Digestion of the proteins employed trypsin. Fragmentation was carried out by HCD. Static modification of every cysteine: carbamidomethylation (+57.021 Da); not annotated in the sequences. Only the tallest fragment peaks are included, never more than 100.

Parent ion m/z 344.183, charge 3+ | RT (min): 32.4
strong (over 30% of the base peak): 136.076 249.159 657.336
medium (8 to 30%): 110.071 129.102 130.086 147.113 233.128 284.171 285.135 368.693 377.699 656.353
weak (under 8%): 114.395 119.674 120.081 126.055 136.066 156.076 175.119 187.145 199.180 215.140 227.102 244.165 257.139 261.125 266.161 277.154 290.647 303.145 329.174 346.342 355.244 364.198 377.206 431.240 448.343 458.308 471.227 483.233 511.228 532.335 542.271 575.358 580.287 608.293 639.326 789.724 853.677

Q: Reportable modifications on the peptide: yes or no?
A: Yes, this peptide has deamidation on Q5.

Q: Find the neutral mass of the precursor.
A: 1029.527 Da. Working: subtract the proton mass 1.00728 from the m/z, then multiply by 3.

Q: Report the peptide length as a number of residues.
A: A total of 8 residues.

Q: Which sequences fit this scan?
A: IYPPQ[Deamidated]FHK 99%

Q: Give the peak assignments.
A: 136.076 [imm. Y], 249.159 [a(2)], 657.336 [y(5)], 377.699 [y(6)^2+], 110.071 [imm. H], 129.102 [y(1)-H2O], 147.113 [y(1)], 130.086 [y(1)-NH3], 233.128 [YP-CO internal], 285.135 [FH internal], 284.171 [y(2)], 266.161 [y(2)-H2O], 431.240 [y(3)], 471.227 [PPQ[Deamidated]F internal], 120.081 [imm. F], 277.154 [b(2)], 511.228 [PQ[Deamidated]FH internal], 227.102 [PQ[Deamidated] internal], 542.271 [y(4)-H2O], 329.174 [y(5)^2+], 257.139 [FH-CO internal], 261.125 [YP internal]

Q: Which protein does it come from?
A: Ankyrin repeat and SOCS box protein 4 (ASB4, Q9Y574), residues 319 to 326.

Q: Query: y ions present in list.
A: y1, y2, y3, y5 and y6.